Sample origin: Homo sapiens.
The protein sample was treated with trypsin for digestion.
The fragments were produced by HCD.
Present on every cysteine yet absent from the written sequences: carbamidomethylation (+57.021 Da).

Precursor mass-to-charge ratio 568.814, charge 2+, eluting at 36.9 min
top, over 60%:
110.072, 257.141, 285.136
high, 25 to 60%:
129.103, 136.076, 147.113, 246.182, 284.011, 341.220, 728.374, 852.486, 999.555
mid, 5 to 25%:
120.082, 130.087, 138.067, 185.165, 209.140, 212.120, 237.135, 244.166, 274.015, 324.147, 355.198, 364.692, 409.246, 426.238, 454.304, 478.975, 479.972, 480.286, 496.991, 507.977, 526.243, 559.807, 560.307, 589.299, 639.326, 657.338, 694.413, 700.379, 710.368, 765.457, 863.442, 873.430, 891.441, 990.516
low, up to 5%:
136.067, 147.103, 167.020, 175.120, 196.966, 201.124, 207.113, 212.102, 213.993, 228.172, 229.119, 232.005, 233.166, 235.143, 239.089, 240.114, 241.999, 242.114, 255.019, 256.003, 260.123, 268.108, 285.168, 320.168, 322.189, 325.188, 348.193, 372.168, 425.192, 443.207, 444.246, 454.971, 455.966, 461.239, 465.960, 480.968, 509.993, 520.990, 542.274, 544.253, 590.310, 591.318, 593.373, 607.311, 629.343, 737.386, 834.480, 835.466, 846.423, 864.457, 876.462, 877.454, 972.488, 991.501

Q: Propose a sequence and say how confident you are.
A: HFSATLAYVK
How sure: very high

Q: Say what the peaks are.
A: 147.113 y1, 246.182 y2, 409.246 y3, 480.286 y4, 593.373 y5, 694.413 y6, 765.457 y7, 852.486 y8, 999.555 y9, 285.136 b2, 372.168 b3, 443.207 b4, 544.253 b5, 657.338 b6, 728.374 b7, 364.692 b7(2+), 891.441 b8, 990.516 b9, 129.103 y1-H2O, 130.087 y1-NH3, 228.172 y2-H2O, 834.480 y8-H2O, 835.466 y8-NH3, 425.192 b4-H2O, 526.243 b5-H2O, 639.326 b6-H2O, 320.168 b6-H2O(2+), 710.368 b7-H2O, 873.430 b8-H2O, 257.141 a2, 629.343 a6, 700.379 a7, 863.442 a8, 559.807 parent-H2O(2+), 242.114 internal SAT-H2O, 260.123 internal SAT, 348.193 internal LAY, 110.072 immonium H, 120.082 immonium F, 136.076 immonium Y, 560.307 parent-H2O(2+) M+1

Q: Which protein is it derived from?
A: Dedicator of cytokinesis protein 5 (DOCK5, Q9H7D0), residues 723 to 732.